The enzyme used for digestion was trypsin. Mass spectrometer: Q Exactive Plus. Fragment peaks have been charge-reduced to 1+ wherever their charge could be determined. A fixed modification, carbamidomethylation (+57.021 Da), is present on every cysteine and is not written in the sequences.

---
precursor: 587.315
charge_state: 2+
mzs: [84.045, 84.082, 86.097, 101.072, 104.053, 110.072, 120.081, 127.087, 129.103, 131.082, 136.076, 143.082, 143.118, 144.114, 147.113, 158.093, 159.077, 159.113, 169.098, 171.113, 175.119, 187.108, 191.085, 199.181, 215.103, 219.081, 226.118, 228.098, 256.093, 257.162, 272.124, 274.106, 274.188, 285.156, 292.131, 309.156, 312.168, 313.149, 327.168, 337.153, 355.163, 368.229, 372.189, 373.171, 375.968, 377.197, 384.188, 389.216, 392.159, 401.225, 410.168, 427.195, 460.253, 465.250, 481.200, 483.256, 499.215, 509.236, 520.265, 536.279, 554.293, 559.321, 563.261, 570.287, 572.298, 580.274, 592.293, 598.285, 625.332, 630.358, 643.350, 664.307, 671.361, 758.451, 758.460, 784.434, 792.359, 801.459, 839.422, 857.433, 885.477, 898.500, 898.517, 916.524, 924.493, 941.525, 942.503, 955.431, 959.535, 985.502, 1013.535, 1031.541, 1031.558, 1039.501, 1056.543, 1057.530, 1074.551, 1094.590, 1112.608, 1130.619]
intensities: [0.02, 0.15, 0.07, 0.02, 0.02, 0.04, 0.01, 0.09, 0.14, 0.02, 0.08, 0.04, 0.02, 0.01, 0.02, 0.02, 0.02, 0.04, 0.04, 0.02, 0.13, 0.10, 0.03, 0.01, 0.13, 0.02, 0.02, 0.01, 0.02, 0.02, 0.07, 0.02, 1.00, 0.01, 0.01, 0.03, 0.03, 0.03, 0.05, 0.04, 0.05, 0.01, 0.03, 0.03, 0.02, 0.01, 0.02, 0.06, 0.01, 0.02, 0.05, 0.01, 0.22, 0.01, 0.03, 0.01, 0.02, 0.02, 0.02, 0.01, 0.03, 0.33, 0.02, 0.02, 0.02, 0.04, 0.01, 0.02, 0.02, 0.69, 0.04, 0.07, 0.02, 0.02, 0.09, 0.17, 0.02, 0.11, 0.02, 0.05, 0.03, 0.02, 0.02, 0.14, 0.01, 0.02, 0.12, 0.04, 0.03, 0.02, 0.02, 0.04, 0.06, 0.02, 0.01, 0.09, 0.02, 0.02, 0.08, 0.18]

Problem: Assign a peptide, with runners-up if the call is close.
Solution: VDGTK(carb)AVADVR
Reliability: fairly confident, 90%

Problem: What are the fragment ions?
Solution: internal GT-CO = 131.082, internal AV-CO = 143.118, y(1)-NH3 = 158.093, internal GT = 159.077, internal AV = 171.113, y(1) = 175.119, a(2) = 187.108, b(2) = 215.103, internal DGT-H2O = 256.093, y(2)-NH3 = 257.162, b(3) = 272.124, internal DGT = 274.106, y(2) = 274.188, b(4)-H2O = 355.163, y(3)-NH3 = 372.189, b(4) = 373.171, y(3) = 389.216, y(4) = 460.253, y(5) = 559.321, b(6)-NH3 = 598.285, y(6) = 630.358, y(7)-NH3 = 784.434, y(7) = 801.459, y(8)-NH3 = 885.477, y(9)-H2O = 941.525, y(9)-NH3 = 942.503, y(9) = 959.535, y(10)-H2O = 1056.543, y(10)-NH3 = 1057.530, y(10) = 1074.551

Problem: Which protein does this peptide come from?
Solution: Adenylate kinase (adk, A0A7H8UJV8), residues 196 to 206.

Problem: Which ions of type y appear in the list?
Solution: y1, y2, y3, y4, y5, y6, y7, y9 and y10.

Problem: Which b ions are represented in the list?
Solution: b2, b3 and b4.